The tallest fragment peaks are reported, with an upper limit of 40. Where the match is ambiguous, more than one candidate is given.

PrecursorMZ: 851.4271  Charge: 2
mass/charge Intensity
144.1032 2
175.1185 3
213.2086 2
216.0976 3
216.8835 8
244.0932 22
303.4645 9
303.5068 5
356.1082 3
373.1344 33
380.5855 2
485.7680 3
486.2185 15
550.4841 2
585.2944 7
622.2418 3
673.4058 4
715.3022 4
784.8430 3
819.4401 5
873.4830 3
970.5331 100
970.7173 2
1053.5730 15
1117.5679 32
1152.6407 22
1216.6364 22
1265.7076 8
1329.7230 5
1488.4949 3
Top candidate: NEEIVM[Oxidation]PAEQTGLVR
Assignment confidence: 0.99
Also possible: -
Molecular formula: C71H120N20O26S
Calculated mass: 1700.8403 Da
Share of listed intensity explained: 85%
Protein match: Golgi-specific brefeldin A-resistance guanine nucleotide exchange factor 1 (garz, A1Z8W8)
Protein's organism: Drosophila melanogaster
Precursor neutral mass: 1700.840 Da
Ion assignments:
- y(1), 175.1185
- y(6), 673.4058
- y(8), 873.4830
- y(9), 970.5331
- y(9)^2+, 485.7680
- y(10), 1117.5679
- y(11), 1216.6364
- y(12), 1329.7230
- b(2), 244.0932
- b(3), 373.1344
- b(4), 486.2185
- b(5), 585.2944
- y(10)-CH4SO, 1053.5730
- y(11)-CH4SO, 1152.6407
- b(3)-NH3, 356.1082
- b(6)-NH3, 715.3022
- a(2), 216.0976

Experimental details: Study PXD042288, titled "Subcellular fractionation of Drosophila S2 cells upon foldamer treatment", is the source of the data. Species of origin: Drosophila melanogaster. Conditions of this sample: material: cultured cells; medium: Schneider's Drosophila medium; time: 48 h. The enzyme used for digestion was trypsin. The instrument was Q Exactive HF, and the fragmentation method was HCD.